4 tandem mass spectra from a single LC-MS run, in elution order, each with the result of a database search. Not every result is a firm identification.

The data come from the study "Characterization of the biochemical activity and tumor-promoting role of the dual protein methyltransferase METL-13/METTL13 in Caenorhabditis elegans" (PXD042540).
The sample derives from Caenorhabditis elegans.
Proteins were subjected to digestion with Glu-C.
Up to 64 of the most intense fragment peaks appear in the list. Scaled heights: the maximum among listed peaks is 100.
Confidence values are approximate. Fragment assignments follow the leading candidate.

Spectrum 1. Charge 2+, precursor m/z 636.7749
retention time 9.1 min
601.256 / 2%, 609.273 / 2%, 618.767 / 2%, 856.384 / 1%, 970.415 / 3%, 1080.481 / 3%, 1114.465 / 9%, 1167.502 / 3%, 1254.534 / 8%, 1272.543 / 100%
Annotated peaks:
y10: 856.384
y12 +GG: 970.415
y14 +GS: 1114.465
y15++ +S: 601.256
b14: 1080.481
b15 +S: 1167.502
parent: 1272.543
Leading candidate: ASGSGGGYGGGSGKSS [0.90]

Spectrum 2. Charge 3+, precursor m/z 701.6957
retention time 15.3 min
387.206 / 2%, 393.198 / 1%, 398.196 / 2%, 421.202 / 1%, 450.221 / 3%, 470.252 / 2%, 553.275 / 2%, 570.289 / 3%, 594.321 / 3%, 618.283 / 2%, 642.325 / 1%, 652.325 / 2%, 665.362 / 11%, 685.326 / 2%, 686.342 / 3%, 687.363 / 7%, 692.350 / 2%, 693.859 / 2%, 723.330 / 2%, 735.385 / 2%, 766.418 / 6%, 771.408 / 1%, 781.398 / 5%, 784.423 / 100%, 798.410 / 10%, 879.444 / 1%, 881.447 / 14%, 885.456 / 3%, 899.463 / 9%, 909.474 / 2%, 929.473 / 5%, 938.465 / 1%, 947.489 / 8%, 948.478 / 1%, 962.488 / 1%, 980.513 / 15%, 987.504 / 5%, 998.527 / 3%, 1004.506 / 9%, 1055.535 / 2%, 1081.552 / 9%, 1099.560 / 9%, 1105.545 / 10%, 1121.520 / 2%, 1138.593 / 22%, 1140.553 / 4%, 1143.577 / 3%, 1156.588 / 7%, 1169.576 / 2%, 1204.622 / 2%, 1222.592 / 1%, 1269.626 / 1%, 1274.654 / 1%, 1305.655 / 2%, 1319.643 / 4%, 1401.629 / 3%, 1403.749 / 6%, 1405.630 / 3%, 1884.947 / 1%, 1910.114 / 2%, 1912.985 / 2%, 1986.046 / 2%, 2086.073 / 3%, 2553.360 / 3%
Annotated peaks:
y7: 687.363
y8 +P: 784.423
y9 +Y: 947.489
y10 +G: 1004.506
y11 +T: 1105.545
y11++: 553.275
y12 +V: 1204.622
y13 +T: 1305.655
b6: 685.326
b7 +I: 798.410
b8 +T: 899.463
b9 +V: 998.527
b10 +T: 1099.560
b11 +G: 1156.588
b12 +Y: 1319.643
b18: 1912.985
y8-H2O: 766.418
y9-H2O: 929.473
y17-NH3++: 879.444
b7-NH3: 781.398
b8-H2O: 881.447
b9-H2O: 980.513
b10-H2O: 1081.552
b11-H2O: 1138.593
b18-NH3++: 948.478
PGDKPV internal: 594.321
Leading candidate: TQVNQNITVTGYPGDKPVAT [0.90]

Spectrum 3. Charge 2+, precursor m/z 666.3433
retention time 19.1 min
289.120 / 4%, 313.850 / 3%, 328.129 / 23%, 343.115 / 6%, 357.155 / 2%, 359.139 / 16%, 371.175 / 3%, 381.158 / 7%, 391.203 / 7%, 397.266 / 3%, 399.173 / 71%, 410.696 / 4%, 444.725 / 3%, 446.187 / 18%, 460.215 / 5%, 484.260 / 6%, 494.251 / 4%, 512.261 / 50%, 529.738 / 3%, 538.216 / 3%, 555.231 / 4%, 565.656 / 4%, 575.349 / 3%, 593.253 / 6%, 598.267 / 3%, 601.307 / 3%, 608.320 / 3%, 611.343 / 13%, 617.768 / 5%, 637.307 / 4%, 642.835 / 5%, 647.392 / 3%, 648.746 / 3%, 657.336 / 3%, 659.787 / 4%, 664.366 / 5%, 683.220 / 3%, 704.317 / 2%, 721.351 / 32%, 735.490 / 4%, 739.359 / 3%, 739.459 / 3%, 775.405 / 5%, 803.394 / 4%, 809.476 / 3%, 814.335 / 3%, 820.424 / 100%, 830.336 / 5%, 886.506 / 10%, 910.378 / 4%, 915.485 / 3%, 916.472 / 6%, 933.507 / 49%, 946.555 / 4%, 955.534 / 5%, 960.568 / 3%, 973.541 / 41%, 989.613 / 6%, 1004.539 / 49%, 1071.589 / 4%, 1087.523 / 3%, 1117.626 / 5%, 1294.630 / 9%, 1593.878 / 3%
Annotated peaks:
y4: 446.187
y5 +F: 593.253
y6 +K: 721.351
y7 +V: 820.424
y8 +I: 933.507
y9 +A: 1004.539
y10 +L: 1117.626
b6: 611.343
b8 +KF: 886.506
b9 +S: 973.541
y6-NH3: 704.317
y7-NH3: 803.394
y8-H2O: 915.485
y8-NH3: 916.472
y11-NH3++: 608.320
b9-H2O: 955.534
parent-H2O++: 657.336
Leading candidate: (ac)-GDLAIVKFSPNE [0.80]

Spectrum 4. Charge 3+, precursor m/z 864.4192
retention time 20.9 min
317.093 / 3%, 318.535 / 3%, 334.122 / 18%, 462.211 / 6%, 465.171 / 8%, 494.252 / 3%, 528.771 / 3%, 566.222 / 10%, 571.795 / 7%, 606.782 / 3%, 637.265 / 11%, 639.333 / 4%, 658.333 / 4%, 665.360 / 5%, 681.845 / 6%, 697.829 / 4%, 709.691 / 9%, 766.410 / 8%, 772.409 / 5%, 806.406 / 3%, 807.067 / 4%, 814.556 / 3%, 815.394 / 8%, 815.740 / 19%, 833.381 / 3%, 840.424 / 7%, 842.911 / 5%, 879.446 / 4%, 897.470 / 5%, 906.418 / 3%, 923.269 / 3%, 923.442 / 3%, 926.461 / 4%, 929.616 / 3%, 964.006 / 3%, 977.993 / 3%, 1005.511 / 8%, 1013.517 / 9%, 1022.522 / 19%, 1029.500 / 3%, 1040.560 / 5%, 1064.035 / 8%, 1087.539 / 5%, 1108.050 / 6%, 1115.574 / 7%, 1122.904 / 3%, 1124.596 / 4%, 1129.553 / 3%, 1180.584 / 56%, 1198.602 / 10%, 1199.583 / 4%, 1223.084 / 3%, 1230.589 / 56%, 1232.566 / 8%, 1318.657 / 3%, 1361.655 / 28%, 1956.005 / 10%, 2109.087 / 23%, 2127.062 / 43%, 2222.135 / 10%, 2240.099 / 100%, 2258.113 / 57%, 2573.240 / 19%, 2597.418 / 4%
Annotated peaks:
y3 +MWE: 465.171
y4 +T: 566.222
y5 +A: 637.265
y7 +PV: 833.381
y11: 1230.589
b7: 840.424
b11: 1198.602
b12 +Y: 1361.655
b18++: 977.993
b19++ +A: 1013.517
b20 +T: 2127.062
b20++: 1064.035
b21 +M: 2258.113
b21++: 1129.553
y11-H2O++: 606.782
b8-H2O: 923.442
b9-H2O: 1022.522
b11-H2O: 1180.584
b20-H2O: 2109.087
b21-H2O: 2240.099
Leading candidate: (ac)-TQVNQNITVTGYPGDKPVATMWE [0.25]